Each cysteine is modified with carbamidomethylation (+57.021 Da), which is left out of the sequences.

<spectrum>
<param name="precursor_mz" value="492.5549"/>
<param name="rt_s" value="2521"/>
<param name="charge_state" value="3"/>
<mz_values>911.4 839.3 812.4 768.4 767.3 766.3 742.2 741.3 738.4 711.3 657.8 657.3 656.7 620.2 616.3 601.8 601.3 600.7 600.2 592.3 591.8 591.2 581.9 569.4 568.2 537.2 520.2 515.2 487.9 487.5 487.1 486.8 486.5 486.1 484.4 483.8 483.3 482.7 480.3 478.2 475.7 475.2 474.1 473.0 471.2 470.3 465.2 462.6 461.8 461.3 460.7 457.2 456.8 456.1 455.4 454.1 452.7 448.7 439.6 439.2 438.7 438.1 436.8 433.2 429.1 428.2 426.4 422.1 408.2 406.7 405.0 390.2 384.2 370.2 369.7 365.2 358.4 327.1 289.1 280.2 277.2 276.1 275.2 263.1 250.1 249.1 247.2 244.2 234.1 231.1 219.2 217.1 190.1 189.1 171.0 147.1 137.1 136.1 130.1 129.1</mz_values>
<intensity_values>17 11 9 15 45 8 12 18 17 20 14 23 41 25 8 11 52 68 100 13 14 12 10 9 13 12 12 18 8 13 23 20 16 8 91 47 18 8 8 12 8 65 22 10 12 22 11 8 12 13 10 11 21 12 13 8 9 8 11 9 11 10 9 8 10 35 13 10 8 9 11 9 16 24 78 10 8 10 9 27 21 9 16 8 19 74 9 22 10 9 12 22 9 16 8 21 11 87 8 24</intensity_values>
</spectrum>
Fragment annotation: 147.1 = y1 +K, 275.2 = y2 +K, 767.3 = y6, 384.2 = y6^2, 911.4 = y8 +GS, 520.2 = y9^2 +Q, 600.2 = y10^2 +C, 656.7 = y11^2 +L, 277.2 = b2 +YL, 454.1 = b8-H2O^2, 249.1 = a2, 136.1 = immonium Y, 768.4 = y6 iso1
Potential peptides:
- YLCQGSSEEM(ox)KK	0.99
Modified residues: oxidation on M10
Formula: C60H98N16O23S2
Theoretical neutral mass: 1474.6432 Da
Share of listed intensity explained: 24%
Bond coverage: 7 of 11
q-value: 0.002
Source protein: Cullin-7 (Cul7, Q8VE73)
Taxon: Mus musculus

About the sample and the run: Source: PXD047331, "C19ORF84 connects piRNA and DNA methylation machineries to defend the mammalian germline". Derived from Mus musculus. The digesting enzyme was trypsin. Acquisition details: instrument Orbitrap Fusion Lumos, fragmentation HCD. The fragment scans are low resolution (about ±0.5 m/z).